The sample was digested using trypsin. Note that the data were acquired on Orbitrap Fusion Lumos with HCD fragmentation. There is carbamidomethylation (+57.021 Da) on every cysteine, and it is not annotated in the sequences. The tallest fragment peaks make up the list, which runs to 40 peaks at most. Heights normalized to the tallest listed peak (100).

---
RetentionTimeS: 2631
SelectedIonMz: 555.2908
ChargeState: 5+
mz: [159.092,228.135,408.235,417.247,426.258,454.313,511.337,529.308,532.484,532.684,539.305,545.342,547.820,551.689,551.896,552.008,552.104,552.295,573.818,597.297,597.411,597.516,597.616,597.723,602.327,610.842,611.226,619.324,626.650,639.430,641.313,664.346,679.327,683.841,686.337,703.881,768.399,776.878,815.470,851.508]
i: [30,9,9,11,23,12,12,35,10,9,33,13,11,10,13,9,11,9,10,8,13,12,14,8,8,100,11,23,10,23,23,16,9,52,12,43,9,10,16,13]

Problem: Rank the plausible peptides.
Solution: VRVVGKPDPECEWYK[+114.0429]NGVKIER
How sure: 99%
Alternative assignments: nothing close

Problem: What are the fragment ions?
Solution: {"y3": 417.247, "y4": 545.342, "y7": 815.470, "y7++": 408.235, "y8++": 529.308, "y9++": 610.842, "y10++": 703.881, "y11++": 768.399, "y14+++": 641.313, "b4": 454.313, "b5": 511.337, "b6": 639.430, "b8": 851.508, "b8++": 426.258, "b10++": 539.305, "b11++": 619.324, "b12++": 683.841, "b13++": 776.878, "y9-NH3++": 602.327, "precursor-H2O^5": 551.689, "immonium W": 159.092}